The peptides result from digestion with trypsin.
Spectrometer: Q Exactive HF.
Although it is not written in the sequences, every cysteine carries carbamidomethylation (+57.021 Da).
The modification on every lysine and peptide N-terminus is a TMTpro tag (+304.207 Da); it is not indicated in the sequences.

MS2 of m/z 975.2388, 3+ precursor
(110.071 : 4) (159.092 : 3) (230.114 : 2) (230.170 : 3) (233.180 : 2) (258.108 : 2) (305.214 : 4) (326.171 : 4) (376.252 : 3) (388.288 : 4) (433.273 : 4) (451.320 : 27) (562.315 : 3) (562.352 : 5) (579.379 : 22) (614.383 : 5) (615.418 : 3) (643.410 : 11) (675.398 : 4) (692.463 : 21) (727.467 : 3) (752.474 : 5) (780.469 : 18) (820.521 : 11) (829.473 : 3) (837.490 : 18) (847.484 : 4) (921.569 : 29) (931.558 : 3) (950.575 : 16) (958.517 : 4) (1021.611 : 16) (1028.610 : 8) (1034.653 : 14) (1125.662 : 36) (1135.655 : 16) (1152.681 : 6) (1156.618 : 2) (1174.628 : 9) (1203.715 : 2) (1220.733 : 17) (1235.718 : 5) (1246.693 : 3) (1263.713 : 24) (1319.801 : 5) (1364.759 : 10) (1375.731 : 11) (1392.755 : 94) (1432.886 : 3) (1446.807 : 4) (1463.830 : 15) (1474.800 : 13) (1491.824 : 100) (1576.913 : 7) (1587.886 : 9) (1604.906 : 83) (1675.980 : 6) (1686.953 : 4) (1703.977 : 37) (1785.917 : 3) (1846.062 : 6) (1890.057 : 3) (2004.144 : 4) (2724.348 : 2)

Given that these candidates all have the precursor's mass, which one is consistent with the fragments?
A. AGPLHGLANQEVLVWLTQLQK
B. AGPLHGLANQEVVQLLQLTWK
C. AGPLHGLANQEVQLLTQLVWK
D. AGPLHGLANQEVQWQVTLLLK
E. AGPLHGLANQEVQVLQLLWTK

Candidate A, AGPLHGLANQEVLVWLTQLQK.

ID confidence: near certain, 99%
Labelled peaks: [(451.320, "y1"), (579.379, "y2"), (692.463, "y3"), (820.521, "y4"), (921.569, "y5"), (1034.653, "y6"), (1220.733, "y7"), (1319.801, "y8"), (1432.886, "y9"), (376.252, "b1"), (433.273, "b2"), (643.410, "b4"), (780.469, "b5"), (837.490, "b6"), (950.575, "b7"), (1021.611, "b8"), (1135.655, "b9"), (1263.713, "b10"), (1392.755, "b11"), (1491.824, "b12"), (1604.906, "b13"), (1703.977, "b14"), (1890.057, "b15"), (562.352, "y2-NH3"), (1203.715, "y7-NH3"), (1246.693, "b10-NH3"), (1375.731, "b11-NH3"), (1474.800, "b12-NH3"), (1587.886, "b13-NH3"), (1686.953, "b14-NH3"), (615.418, "a4"), (752.474, "a5"), (1235.718, "a10"), (1364.759, "a11"), (1463.830, "a12"), (1576.913, "a13"), (1675.980, "a14"), (230.114, "internal-TQ"), (258.108, "internal-QE"), (110.071, "immonium H"), (159.092, "immonium W"), (305.214, "whole tag")]